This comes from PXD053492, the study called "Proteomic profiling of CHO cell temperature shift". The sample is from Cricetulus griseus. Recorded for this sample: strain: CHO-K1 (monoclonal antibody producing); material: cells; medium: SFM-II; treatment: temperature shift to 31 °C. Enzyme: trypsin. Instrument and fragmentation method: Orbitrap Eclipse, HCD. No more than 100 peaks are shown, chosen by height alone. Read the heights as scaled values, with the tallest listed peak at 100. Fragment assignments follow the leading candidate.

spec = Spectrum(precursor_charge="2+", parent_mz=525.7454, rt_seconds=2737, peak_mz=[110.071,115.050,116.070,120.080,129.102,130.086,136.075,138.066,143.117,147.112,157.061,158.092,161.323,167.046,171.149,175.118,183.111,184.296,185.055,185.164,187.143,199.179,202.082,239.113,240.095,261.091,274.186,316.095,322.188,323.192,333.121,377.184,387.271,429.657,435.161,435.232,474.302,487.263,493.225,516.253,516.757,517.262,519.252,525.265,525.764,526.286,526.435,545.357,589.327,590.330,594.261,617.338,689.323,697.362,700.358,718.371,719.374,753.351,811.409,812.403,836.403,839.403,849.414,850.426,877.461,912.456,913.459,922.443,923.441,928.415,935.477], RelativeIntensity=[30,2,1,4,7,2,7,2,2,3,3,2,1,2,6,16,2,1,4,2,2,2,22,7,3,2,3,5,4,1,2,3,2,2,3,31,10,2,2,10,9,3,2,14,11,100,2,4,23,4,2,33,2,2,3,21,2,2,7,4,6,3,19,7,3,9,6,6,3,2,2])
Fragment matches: 175.12 is y1+ | 274.19 is y2+ | 387.27 is y3+ | 474.30 is y4+ | 589.33 is y5+ | 718.37 is y6+ | 849.41 is y7+ | 202.08 is b2+ | 333.12 is b3+ | 158.09 is y1-NH3+ | 700.36 is y6-H2O+ | 185.06 is b2-NH3+ | 316.10 is b3-NH3+ | 590.33 is y5+ iso1 | 719.37 is y6+ iso1
Match: SNMEDSIVR
Est. probability: 0.99
Next best: none
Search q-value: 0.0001